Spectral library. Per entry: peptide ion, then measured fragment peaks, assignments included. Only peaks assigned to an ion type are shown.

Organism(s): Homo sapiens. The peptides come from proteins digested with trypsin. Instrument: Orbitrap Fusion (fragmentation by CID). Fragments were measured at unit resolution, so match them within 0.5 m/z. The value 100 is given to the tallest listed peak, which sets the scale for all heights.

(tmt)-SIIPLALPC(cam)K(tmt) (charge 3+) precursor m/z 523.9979
317.32 100 b1 or y3++
373.91 13 y4++
376.25 5 y1
409.54 3 y5++
413.00 39 b6++
469.64 85 b7++
515.43 4 a3
536.32 5 y2
543.39 4 b3
544.35 2 b3 isotope
633.37 81 y3
753.57 3 b5
824.58 23 b6
937.72 29 b7
Probability correct: 99%

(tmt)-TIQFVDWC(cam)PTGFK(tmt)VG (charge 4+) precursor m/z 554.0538
286.67 4 b3++
360.19 12 b4++
409.85 39 b5++
444.28 4 b2
467.87 19 y7++
547.99 37 y8++
549.66 6 precursor-H2O++++
560.26 7 b7++
572.38 19 b3
573.33 4 b3 isotope
640.71 30 y9++ or b8++
689.68 10 y10-H2O++ or y10-NH3++
698.35 100 y10++
718.51 3 y5-H2O
719.46 32 b4
720.45 9 b4 isotope
748.05 23 y11++
818.55 6 b5
821.62 17 y12++
933.54 6 b6
Probability correct: 99%